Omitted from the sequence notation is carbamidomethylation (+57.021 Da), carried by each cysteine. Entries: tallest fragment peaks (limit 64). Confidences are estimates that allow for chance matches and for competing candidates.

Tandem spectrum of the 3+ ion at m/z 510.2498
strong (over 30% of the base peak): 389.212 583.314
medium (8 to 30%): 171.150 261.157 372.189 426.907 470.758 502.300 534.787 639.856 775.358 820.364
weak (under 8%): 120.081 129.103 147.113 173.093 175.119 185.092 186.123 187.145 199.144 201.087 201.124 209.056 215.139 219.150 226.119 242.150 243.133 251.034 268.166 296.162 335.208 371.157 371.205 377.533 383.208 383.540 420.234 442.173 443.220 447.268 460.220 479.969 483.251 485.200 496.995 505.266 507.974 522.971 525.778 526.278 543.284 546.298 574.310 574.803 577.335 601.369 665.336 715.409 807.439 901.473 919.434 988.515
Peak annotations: 147.113 y1 +K, 261.157 y2 +N, 389.212 y3 +Q, 502.300 y4 +I, 601.369 y5 +V, 715.409 y6 +N, 901.473 y8 +GE, 988.515 y9 +S, 543.284 y10++ +P, 201.087 b2 +EA, 129.103 y1-H2O, 371.205 y3-H2O, 372.189 y3-NH3, 296.162 b3-H2O, 173.093 a2, 371.157 int EPSG, 485.200 int PSGEN
Best match: EALEPSGENVIQNK isolated at M+1 [90%]
Modifications: none | Molecular formula: C64H106N18O25 | Theoretical neutral mass: 1526.7577 Da | Explained intensity: 31% | Cleavages seen: 10 of 13 | Protein match: Erlin-1 (ERLIN1, O75477) | Position in protein: 331-344 | Taxon: Homo sapiens | Residues the ladder does not order: E1-A2, L3-E4, G7-E8

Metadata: The sample analysed here came from Homo sapiens. The digest was prepared with trypsin. Precursor fragmentation: HCD.